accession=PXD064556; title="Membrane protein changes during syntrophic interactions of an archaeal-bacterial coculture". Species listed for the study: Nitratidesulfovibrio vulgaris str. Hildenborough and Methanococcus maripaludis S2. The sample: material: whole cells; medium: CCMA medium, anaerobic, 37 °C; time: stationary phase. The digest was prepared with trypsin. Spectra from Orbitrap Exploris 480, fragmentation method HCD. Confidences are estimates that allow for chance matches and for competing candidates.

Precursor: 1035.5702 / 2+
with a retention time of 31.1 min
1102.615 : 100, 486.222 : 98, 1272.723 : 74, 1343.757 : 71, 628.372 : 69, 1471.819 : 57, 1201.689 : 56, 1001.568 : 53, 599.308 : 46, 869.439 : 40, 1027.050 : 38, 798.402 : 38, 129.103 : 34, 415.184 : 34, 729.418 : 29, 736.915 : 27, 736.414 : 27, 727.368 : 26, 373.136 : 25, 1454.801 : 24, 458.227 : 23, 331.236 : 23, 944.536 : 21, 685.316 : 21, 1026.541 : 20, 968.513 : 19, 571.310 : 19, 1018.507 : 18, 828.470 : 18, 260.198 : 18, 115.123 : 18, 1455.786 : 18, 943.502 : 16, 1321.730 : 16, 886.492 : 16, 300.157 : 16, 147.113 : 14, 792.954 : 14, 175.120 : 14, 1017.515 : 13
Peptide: ALDDAIQAAVTGSKTPAEALK
Confidence in the match: near certain
Explained intensity: 85%
Cleavages seen: 15 of 20
Taxon: Nitratidesulfovibrio vulgaris
Measured neutral mass: 2069.126 Da
Order not shown by the fragments: A1-L2, G12-K14, P16-E18
Interpreted peaks:
y1-H2O+	129.103
y1+	147.113
y2+	260.198
b3+	300.157
y3+	331.236
b4+	415.184
a5+	458.227
b5+	486.222
a6+	571.310
b6+	599.308
y6+	628.372
b7+	727.368
y7+	729.418
y15++	736.414
y15++ M+1	736.915
y16++	792.954
b8+	798.402
y17++	828.470
b9+	869.439
y19++	943.502
b10+	968.513
y10+	1001.568
prec-NH3++	1027.050
y11+	1102.615
y12+	1201.689
y13+	1272.723
y14+	1343.757
y15-NH3+	1454.801
y15+	1471.819